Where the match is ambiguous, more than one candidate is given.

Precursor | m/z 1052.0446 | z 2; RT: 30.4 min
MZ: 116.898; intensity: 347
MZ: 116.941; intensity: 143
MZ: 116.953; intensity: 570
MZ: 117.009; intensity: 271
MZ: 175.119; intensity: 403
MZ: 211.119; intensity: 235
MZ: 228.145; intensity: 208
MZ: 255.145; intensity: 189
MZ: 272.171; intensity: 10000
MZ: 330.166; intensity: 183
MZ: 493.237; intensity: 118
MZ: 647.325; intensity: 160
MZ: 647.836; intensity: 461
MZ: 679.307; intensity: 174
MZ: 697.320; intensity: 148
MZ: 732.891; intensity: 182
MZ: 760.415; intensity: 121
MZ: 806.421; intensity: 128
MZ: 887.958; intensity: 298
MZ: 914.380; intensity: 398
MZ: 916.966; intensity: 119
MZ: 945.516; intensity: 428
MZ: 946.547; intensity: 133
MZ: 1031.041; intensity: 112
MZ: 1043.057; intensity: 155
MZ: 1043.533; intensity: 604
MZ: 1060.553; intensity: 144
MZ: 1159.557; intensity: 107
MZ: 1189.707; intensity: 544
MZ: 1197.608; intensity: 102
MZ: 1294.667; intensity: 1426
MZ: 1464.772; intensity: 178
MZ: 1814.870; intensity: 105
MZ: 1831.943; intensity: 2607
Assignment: ARPGGAPILLKDCYNFDPR
How sure: 60%
Other candidates: other [40%]
Observed mass: 2102.075 Da
Peak assignments: 175.119 y1, 272.171 y2, 914.380 y7, 228.145 b2, 1189.707 b12, 255.145 y2-17, 211.119 b2-17, 1043.533 parent-17^2

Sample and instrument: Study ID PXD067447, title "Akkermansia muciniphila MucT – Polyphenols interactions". The analysed material came from Akkermansia muciniphila ATCC BAA-835. Experimental condition: strain: MucT (ATCC BAA-835); material: cells; medium: basal medium; treatment: vehicle control; time: 21 h. The protease here was trypsin. Acquisition details: instrument Orbitrap Exploris 480, fragmentation HCD.